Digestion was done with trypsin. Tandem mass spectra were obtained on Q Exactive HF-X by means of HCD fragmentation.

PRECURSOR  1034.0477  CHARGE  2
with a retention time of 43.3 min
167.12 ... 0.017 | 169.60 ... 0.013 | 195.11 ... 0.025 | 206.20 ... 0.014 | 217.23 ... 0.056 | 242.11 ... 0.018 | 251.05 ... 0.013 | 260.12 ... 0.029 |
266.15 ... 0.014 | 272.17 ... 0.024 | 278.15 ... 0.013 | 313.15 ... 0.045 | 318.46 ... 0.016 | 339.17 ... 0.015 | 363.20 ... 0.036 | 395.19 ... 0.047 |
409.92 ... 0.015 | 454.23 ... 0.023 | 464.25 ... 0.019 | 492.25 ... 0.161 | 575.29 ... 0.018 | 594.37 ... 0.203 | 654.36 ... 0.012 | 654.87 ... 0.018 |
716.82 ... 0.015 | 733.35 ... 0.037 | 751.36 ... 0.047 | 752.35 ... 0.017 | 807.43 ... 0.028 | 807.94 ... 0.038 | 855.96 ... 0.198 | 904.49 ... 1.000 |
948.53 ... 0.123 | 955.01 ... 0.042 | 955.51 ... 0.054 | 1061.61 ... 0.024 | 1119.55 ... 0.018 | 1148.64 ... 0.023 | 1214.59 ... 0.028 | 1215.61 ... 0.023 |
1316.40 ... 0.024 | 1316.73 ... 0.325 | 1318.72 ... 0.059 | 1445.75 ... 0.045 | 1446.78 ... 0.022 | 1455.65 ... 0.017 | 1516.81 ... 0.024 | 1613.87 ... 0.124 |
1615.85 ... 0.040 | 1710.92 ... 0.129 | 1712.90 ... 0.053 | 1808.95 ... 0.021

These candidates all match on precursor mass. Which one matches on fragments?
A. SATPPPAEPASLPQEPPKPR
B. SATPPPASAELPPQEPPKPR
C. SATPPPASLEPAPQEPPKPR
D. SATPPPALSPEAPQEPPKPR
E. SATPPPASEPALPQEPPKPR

Pick A, SATPPPAEPASLPQEPPKPR.

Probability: 0.99
Labelled peaks: 272.17 = y2 | 594.37 = y5 | 948.53 = y8 | 1061.61 = y9 | 1148.64 = y10 | 1316.73 = y12 | 1516.81 = y14 | 1613.87 = y15 | 807.43 = y15(2+) | 1710.92 = y16 | 855.96 = y16(2+) | 904.49 = y17(2+) | 955.01 = y18(2+) | 260.12 = b3 | 454.23 = b5 | 751.36 = b8 | 242.11 = b3-18 | 339.17 = b4-18 | 733.35 = b8-18 | 167.12 = internal-PP-28 | 195.11 = internal-PP | 266.15 = internal-PPA | 363.20 = internal-PPPA | 395.19 = internal-PPAE | 492.25 = internal-PPPAE | 807.94 = y15(2+) iso1 | 955.51 = y18(2+) iso1